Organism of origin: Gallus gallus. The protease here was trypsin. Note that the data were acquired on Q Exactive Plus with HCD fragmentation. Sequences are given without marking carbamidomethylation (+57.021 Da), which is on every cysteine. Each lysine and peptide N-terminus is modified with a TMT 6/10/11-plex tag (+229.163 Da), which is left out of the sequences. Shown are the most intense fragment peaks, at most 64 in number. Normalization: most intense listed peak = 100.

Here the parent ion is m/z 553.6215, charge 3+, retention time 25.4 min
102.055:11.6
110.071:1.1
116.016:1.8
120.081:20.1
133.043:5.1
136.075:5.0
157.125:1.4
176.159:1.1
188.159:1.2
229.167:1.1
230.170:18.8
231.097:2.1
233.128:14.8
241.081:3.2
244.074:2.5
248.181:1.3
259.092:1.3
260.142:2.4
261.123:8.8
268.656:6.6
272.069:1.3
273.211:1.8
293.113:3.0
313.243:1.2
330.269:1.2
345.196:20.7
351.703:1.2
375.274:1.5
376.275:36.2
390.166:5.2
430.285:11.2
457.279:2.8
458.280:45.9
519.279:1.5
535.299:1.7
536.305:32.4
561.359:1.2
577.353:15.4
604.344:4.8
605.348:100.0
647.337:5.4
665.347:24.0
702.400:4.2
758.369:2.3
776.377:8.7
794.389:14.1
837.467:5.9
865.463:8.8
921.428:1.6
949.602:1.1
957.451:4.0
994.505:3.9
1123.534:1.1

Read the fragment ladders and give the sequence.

Precursor m/z = 553.6215, charge = 3+, neutral mass = 1657.843 Da.

y ions, from the C-terminus, starting at water plus a proton (19.018):
y1 376.275: +357.257 = K(+229.16)
y2 536.305: +160.030 = C(+57.02)
y3 665.347: +129.042 = E
y4 794.389: +129.042 = E
y5 957.451: +163.062 = Y
MH+ - last y ion: 701.40 = residues left unassigned

b ladder from the N-terminus, baseline proton = 1.007:
b1 345.196: +344.189 = D with the terminal +229.16
b2 458.280: +113.084 = L/I
b3 605.348: +147.068 = F
b4 702.400: +97.052 = P
b5 865.463: +163.063 = Y
b6 994.505: +129.042 = E
Interval from the last b ion to the full peptide (MH+ less H2O): 646.33 = residues left unassigned

Record: peptide DLFPYEECK, matched; mass 1657.843 Da, calculated. Caveat: nothing in these steps tells L from I.

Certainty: 99%
Assignments:
immonium E 102.055
immonium F 120.081
immonium C(cam) 133.043
immonium Y 136.075
tag ion 230.170
int. EE-CO 231.097
int. PY-CO 233.128
int. EE-H2O 241.081
int. EE 259.092
y2-NH3^2 260.142
int. PY 261.123
y2^2 268.656
int. YE 293.113
b1 345.196
y1 376.275
int. PYE 390.166
a2 430.285
b2 458.280
y2-NH3 519.279
y2 536.305
a3 577.353
b3 605.348
y3-H2O 647.337
y3 665.347
b4 702.400
y4-H2O 776.377
y4 794.389
a5 837.467
b5 865.463
y5 957.451
b6 994.505